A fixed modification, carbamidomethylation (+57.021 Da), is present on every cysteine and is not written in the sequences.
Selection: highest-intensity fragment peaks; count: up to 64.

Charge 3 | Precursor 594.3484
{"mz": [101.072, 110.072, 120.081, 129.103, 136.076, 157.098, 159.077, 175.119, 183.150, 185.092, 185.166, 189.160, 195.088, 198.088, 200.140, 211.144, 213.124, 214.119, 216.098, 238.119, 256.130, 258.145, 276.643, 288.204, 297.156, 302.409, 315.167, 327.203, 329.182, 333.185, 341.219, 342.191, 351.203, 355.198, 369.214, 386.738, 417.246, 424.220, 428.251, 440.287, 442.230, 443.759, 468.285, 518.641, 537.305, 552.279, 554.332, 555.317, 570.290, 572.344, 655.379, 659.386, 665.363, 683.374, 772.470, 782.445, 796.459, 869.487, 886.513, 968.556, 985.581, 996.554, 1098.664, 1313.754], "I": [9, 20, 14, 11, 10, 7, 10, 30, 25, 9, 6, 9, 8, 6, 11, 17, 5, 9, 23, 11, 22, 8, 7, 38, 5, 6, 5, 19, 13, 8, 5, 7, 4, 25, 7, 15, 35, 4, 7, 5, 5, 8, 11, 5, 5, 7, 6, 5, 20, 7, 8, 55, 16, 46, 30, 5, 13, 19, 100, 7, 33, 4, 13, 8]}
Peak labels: 175.119 (y1); 288.204 (y2); 417.246 (y3); 659.386 (y4); 772.470 (y5); 386.738 (y5(2+)); 886.513 (y6); 443.759 (y6(2+)); 985.581 (y7); 1098.664 (y8); 1313.754 (y10); 211.144 (b2); 369.214 (b4); 468.285 (b5); 555.317 (b6); 683.374 (b7); 796.459 (b8); 869.487 (y6-NH3); 968.556 (y7-NH3); 351.203 (b4-H2O); 537.305 (b6-H2O); 665.363 (b7-H2O); 183.150 (a2); 341.219 (a4); 440.287 (a5); 655.379 (a7); 157.098 (internal PS-CO); 159.077 (internal SA); 185.092 (internal PS); 198.088 (internal SQ-H2O); 214.119 (internal VN); 216.098 (internal SQ); 238.119 (internal PSA-H2O); 256.130 (internal PSA); 258.145 (internal SAV); 297.156 (internal VSQ-H2O); 315.167 (internal VSQ); 327.203 (internal LVN); 329.182 (internal SQL); 355.198 (internal PSAV); 428.251 (internal VSQL); 442.230 (internal PSAVS); 570.290 (internal PSAVSQ); 101.072 (imm. Q)
Sequence: LPSAVSQLVNLK[GG]ELR
Confidence in the match: 99%
Modifications: a diglycine remnant of ubiquitin on K12
Chemical formula: C78H137N23O24
Share of listed intensity explained: 83%
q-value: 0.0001
Source protein: Volume-regulated anion channel subunit LRRC8B (LRRC8B, Q6P9F7)
Location: 455-469
Species: Homo sapiens
Order not fixed by the main ion series: L1-P2, S3-A4

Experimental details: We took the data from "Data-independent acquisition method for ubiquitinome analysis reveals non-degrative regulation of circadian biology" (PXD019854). Sample organism: Homo sapiens. Experimental condition: strain: U2OS; material: cells; treatment: MG132 (proteasome inhibitor); dose: 10 µM; time: 4 h; medium: DMEM with 10% fetal bovine serum; extract: diGly (K-ε-GG) antibody enrichment; fraction: pool P1. The protein sample was treated with trypsin for digestion. Setup: Q Exactive, HCD.